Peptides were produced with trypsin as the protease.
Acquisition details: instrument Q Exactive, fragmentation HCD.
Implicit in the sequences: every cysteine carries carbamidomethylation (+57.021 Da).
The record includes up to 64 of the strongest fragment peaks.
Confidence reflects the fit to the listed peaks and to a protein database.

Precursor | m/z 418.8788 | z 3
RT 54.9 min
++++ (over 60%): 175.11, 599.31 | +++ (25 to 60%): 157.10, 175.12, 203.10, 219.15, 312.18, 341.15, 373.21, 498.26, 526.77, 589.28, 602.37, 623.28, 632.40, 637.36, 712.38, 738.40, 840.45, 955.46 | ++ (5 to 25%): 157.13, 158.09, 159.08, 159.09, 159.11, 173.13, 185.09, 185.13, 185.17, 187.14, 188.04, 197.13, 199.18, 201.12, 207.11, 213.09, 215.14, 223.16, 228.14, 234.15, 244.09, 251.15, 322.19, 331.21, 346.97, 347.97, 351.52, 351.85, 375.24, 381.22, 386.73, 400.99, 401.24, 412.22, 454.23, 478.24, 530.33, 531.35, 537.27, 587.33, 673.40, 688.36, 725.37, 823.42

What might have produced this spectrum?
TTPDQITWHR (confident)

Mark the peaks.
- 158.09: y1-NH3+
- 159.09: immonium W
- 175.11: a2+
- 175.12: y1+
- 185.09: b2-H2O+
- 203.10: b2+
- 312.18: y2+
- 341.15: internal PDQ
- 351.52: y8+++
- 351.85: y8+++ isotope
- 412.22: y6-NH3++
- 454.23: internal PDQI
- 478.24: y7++
- 498.26: y3+
- 526.77: y8++
- 599.31: y4+
- 712.38: y5+
- 823.42: y6-NH3+
- 840.45: y6+
- 955.46: y7+